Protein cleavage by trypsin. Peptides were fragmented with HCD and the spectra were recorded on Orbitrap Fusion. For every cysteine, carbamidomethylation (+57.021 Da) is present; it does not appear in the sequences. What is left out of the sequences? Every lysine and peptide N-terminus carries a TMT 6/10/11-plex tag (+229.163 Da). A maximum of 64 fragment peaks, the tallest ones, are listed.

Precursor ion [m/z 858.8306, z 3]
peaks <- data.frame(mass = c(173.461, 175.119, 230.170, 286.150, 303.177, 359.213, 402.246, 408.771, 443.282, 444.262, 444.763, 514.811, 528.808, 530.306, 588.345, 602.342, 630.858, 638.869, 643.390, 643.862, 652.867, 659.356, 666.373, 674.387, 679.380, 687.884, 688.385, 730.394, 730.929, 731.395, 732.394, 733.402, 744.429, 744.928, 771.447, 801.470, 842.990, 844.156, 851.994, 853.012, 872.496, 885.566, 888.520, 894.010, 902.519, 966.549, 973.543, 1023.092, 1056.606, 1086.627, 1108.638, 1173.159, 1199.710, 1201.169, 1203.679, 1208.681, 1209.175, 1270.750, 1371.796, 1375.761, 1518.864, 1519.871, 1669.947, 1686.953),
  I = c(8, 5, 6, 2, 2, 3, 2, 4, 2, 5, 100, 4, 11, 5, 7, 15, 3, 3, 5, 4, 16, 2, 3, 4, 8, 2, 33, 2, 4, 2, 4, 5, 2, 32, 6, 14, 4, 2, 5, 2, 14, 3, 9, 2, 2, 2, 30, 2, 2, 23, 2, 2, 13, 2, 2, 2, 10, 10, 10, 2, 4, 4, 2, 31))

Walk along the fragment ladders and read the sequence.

The precursor at m/z 858.8306, charge 3+, has a neutral mass of 2573.470 Da.

y ladder from the C-terminus, baseline water + proton = 19.018:
y1 175.119: +156.101 = R
y2 303.177: +128.058 = Q
y3 402.246: +99.069 = V
y4 530.306: +128.060 = Q
y5 643.390: +113.084 = L/I
y6 771.447: +128.057 = Q
y7 872.496: +101.049 = T
y8 973.543: +101.047 = T
y9 1086.627: +113.084 = L/I
y10 1199.710: +113.083 = L/I
y11 1270.750: +71.040 = A
y12 1371.796: +101.046 = T
y13 1518.864: +147.068 = F
y15 1686.953: +168.089 = a gap consistent with A + P
Last y -> MH+ (whole peptide): 887.52 = a stretch of undetermined residues

b ladder (N-terminus first), start = proton (1.007):
b1 359.213: +358.206 = E with the terminal +229.16
b? 888.520: +529.307 = a stretch of undetermined residues
b? 1056.606: +168.086 = a gap consistent with A + P
b? 1203.679: +147.073 = F
b? 1375.761: +172.082 = a gap consistent with A + T

Partial sequence: E[529.307][168.086]FTALLTTQLQVQR. L = Leu or Ile.

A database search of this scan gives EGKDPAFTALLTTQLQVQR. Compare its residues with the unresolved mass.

GK(tmt)D weighs 529.306, for the gap of 529.307.
PA weighs 168.090, for the gap of 168.086.
Calculated mass 2573.458 Da; observed 2573.470 Da.

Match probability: 99%
Ions assigned: {"y1": 175.119, "tag ion": 230.170, "y2-17": 286.150, "y2": 303.177, "b1": 359.213, "y3": 402.246, "b4^2+": 444.763, "b6^2+": 528.808, "y4": 530.306, "b7^2+": 602.342, "y5": 643.390, "b8-18^2+": 643.862, "b8^2+": 652.867, "b9-18^2+": 679.380, "b9^2+": 688.385, "b10^2+": 744.928, "y6": 771.447, "b11^2+": 801.470, "b12-18^2+": 842.990, "b12^2+": 851.994, "y7": 872.496, "b4": 888.520, "b13-17^2+": 894.010, "b13^2+": 902.519, "b14^2+": 966.549, "y8": 973.543, "b15^2+": 1023.092, "b6": 1056.606, "y9": 1086.627, "y18^2+": 1108.638, "y10": 1199.710, "b7": 1203.679, "y11": 1270.750, "y12": 1371.796, "b9": 1375.761, "y13": 1518.864, "y13 iso1": 1519.871, "y15": 1686.953}